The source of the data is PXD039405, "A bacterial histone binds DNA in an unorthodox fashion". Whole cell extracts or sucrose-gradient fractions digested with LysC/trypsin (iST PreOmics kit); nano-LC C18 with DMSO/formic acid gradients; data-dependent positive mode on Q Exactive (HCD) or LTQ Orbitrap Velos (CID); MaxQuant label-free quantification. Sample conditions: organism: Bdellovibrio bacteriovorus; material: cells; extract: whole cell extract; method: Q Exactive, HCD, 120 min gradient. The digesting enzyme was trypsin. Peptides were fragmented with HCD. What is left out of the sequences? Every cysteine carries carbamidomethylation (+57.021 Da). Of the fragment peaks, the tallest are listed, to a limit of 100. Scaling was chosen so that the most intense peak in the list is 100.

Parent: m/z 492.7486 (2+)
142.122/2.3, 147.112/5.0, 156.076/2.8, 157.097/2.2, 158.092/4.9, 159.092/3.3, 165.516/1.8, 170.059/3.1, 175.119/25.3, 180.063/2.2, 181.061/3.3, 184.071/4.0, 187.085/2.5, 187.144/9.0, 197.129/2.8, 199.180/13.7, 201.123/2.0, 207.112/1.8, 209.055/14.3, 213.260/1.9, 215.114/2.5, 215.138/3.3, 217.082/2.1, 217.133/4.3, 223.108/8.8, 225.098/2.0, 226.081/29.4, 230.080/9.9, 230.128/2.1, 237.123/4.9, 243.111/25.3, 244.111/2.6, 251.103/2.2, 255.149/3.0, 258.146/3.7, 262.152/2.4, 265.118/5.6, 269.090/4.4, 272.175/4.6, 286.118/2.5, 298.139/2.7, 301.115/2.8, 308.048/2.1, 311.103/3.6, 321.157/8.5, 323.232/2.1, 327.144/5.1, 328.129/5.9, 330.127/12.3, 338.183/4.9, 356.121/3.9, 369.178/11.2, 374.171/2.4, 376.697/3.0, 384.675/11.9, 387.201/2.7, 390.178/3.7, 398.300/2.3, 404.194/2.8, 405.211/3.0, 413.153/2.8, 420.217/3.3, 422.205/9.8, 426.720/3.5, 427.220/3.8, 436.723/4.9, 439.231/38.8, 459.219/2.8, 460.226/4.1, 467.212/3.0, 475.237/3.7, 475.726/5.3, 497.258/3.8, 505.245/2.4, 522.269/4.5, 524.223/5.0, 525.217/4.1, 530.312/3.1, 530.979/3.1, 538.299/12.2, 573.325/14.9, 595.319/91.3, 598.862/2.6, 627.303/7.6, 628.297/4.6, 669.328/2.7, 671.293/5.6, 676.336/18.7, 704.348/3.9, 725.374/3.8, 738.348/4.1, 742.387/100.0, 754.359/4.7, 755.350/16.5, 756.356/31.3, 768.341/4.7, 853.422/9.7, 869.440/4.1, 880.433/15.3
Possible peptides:
- NQFGVTYR | 99%
Modifications: none
Precursor error: +0.2 ppm
Share of listed intensity explained: 50%
Cleavages seen: 6 of 7
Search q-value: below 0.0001
Source protein: Outer membrane protein beta-barrel domain-containing protein (B9G79_13160, A0A1Z3NAE6)
Residues: 85-92
Measured neutral mass: 983.483 Da
Peak annotations: 157.10 internal GV | 158.09 y(1)-NH3 | 175.12 y(1) | 201.12 internal VT | 215.11 a(2) | 225.10 b(2)-H2O | 226.08 b(2)-NH3 | 237.12 internal TY-CO | 243.11 b(2) | 258.15 internal GVT | 265.12 internal TY | 321.16 y(2)-NH3 | 338.18 y(2) | 390.18 b(3) | 405.21 internal FGVT | 422.21 y(3)-NH3 | 426.72 y(7)-H2O++ | 427.22 y(7)-H2O++ iso1 | 439.23 y(3) | 538.30 y(4) | 595.32 y(5) | 742.39 y(6) | 853.42 y(7)-NH3